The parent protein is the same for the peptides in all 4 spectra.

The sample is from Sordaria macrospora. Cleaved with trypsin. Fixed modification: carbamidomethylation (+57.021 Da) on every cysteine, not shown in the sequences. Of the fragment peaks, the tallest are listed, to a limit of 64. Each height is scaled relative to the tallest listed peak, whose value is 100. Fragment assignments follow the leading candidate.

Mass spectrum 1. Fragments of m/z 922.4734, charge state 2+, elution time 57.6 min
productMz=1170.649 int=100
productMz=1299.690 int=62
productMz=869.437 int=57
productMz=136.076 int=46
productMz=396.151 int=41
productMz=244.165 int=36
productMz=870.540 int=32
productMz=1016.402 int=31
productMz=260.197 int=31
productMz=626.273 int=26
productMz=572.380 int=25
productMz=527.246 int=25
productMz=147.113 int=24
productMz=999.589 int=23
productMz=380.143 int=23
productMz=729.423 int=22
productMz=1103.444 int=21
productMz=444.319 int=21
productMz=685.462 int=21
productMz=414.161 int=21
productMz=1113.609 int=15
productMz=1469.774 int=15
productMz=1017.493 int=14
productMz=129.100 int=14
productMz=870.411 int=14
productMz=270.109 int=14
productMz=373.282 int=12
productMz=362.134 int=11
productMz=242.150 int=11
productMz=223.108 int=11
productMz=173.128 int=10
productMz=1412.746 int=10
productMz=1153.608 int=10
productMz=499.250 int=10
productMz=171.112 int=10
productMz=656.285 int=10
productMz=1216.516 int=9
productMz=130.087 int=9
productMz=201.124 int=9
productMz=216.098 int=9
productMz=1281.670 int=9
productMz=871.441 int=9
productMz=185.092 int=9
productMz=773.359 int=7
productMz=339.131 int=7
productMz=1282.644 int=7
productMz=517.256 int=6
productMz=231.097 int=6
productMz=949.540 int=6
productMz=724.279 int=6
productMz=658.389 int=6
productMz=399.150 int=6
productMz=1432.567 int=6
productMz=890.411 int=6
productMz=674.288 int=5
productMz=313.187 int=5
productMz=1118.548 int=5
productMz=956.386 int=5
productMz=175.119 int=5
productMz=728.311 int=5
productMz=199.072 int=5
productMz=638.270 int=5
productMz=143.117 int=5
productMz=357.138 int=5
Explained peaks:
147.113 y1 +K
260.197 y2 +L
373.282 y3 +I
444.319 y4 +A
572.380 y5 +Q
685.462 y6 +I
870.540 y8 +GQ
999.589 y9 +E
1170.649 y11 +GN
1299.690 y12 +E
231.097 b2 +ET
130.087 y1-NH3
1153.608 y11-NH3
1281.670 y12-H2O
270.109 b3-H2O
357.138 b4-H2O
414.161 b5-H2O
527.246 b6-H2O
656.285 b7-H2O
956.386 b10-H2O
143.117 internal-GL-CO
171.112 internal-GL
242.150 internal-QI
313.187 internal-IQA
Peptide: ETGSGLEGNEGQIQAILK
Confidence: high

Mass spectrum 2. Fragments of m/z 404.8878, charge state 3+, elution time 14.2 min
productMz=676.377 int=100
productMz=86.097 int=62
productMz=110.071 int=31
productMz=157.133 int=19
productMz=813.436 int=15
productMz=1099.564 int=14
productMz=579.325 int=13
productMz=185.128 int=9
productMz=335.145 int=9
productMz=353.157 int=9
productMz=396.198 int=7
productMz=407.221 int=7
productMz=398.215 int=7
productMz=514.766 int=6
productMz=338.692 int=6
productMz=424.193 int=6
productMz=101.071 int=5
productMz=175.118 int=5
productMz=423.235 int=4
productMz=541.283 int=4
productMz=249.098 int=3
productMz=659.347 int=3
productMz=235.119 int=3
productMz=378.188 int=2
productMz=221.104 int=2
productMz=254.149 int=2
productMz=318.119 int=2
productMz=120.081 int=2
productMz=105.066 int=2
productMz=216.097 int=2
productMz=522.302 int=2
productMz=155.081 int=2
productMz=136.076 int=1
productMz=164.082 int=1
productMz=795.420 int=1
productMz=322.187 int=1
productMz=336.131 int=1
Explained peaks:
175.118 y1 +R
423.235 y3 +FT
522.302 y4 +V
579.325 y5 +G
676.377 y6 +P
338.692 y6^2
813.436 y7 +H
407.221 y7^2
514.766 y9^2 +SQ
1099.564 y10 +A
185.128 b2 +LA
659.347 y6-NH3
795.420 y7-H2O
398.215 y7-H2O^2
541.283 y10-H2O^2
254.149 b3-H2O
157.133 a2
155.081 internal-PG
216.097 internal-SQ
235.119 internal-HP
335.145 internal-SQH-H2O
353.157 internal-SQH
424.193 internal-ASQH
86.097 imm(L/I)
101.071 imm(Q)
110.071 imm(H)
120.081 imm(F)
Peptide: LASQHPGVFTR
Confidence: high

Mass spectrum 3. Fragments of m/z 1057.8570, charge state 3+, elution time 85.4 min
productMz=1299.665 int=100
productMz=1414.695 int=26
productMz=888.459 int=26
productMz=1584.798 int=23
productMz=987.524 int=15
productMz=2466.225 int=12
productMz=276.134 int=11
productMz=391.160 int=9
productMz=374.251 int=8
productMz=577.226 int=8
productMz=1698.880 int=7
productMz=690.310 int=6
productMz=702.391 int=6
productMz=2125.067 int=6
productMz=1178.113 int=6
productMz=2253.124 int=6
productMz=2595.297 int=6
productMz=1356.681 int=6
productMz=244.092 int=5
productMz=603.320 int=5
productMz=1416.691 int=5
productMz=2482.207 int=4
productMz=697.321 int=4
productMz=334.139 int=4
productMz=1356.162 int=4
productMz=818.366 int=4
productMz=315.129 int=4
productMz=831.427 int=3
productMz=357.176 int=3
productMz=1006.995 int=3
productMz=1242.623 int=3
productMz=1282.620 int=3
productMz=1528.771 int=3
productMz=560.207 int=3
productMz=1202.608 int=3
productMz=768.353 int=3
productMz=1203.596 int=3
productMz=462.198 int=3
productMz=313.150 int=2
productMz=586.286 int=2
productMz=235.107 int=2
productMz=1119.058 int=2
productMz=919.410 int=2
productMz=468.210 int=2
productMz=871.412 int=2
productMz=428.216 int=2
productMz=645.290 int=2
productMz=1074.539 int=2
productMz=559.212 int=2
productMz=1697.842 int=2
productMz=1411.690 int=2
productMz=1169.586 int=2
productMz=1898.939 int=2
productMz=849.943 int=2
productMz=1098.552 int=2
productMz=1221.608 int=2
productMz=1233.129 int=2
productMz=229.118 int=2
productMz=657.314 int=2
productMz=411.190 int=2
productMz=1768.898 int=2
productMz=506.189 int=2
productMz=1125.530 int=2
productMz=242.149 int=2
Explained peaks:
374.251 y3 +AKR
603.320 y5 +ND
702.391 y6 +V
831.427 y7 +E
888.459 y8 +G
987.524 y9 +V
1202.608 y11 +SQ
1299.665 y12 +P
1414.695 y13 +D
1584.798 y15 +GI
1768.898 y17 +AL
2125.067 y20 +LNE
2253.124 y21 +Q
2482.207 y23 +QT
2595.297 y24 +L
334.139 b3 +ADF
462.198 b4 +Q
577.226 b5 +D
690.310 b6 +L
818.366 b7 +Q
919.410 b8 +T
586.286 y5-NH3
871.412 y8-NH3
1098.552 y10-NH3
1282.620 y12-NH3
1233.129 y23-NH3^2
559.212 b5-H2O
560.207 b5-NH3
229.118 internal-DL
242.149 internal-LQ
244.092 internal-QD
276.134 internal-FQ
313.150 internal-PSQ
315.129 internal-NEA
357.176 internal-QDL
391.160 internal-DFQ
428.216 internal-LNEA
506.189 internal-DFQD
Peptide: ADFQDLQTQLNEALGIDPSQVGEVNDAKR
Confidence: high

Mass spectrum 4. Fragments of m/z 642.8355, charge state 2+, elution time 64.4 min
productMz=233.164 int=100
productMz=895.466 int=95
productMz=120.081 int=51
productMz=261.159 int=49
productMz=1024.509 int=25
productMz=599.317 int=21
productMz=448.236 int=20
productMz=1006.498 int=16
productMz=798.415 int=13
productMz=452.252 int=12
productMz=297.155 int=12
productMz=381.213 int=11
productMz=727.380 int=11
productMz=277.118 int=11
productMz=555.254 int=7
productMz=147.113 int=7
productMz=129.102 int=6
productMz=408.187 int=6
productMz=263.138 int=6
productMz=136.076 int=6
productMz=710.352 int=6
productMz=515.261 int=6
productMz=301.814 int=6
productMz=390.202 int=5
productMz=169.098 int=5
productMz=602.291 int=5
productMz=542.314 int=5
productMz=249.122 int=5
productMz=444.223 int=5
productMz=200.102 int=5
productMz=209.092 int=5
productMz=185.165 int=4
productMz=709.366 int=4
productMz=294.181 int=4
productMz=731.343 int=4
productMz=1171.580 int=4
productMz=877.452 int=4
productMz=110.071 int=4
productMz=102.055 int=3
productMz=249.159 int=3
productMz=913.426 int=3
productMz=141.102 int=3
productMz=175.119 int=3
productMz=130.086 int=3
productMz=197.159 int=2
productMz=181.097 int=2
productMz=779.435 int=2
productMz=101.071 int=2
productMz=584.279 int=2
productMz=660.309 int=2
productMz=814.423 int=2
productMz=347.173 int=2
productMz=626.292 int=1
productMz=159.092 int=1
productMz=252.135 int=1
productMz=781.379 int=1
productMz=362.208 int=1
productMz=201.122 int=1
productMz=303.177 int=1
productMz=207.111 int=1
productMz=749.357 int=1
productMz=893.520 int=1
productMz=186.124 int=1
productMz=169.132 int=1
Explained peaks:
147.113 y1 +K
294.181 y2 +F
381.213 y3 +S
452.252 y4 +A
599.317 y5 +F
727.380 y6 +Q
798.415 y7 +A
895.466 y8 +P
448.236 y8^2
1024.509 y9 +E
1171.580 y10 +F
261.159 b2 +LF
390.202 b3 +E
129.102 y1-H2O
130.086 y1-NH3
709.366 y6-H2O
710.352 y6-NH3
877.452 y8-H2O
1006.498 y9-H2O
233.164 a2
362.208 a3
141.102 internal-PA-CO
169.098 internal-PA
200.102 internal-AQ
249.122 internal-FE-CO
277.118 internal-FE
297.155 internal-PAQ
347.173 internal-AQF
444.223 internal-PAQF
515.261 internal-PAQFA
602.291 internal-PAQFAS
101.071 imm(Q)
102.055 imm(E)
120.081 imm(F)
Peptide: LFEPAQFASFK
Confidence: high

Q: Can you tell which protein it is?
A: Guanylate kinase-like domain-containing protein (SMACR_02140, A0A8S8ZYM6).

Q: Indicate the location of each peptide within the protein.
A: ADFQDLQTQLNEALGIDPSQVGEVNDAKR (44-72), LFEPAQFASFK (293-303), LASQHPGVFTR (641-651), ETGSGLEGNEGQIQAILK (752-769).

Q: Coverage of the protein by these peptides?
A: 69 of 867 residues, which is 8%.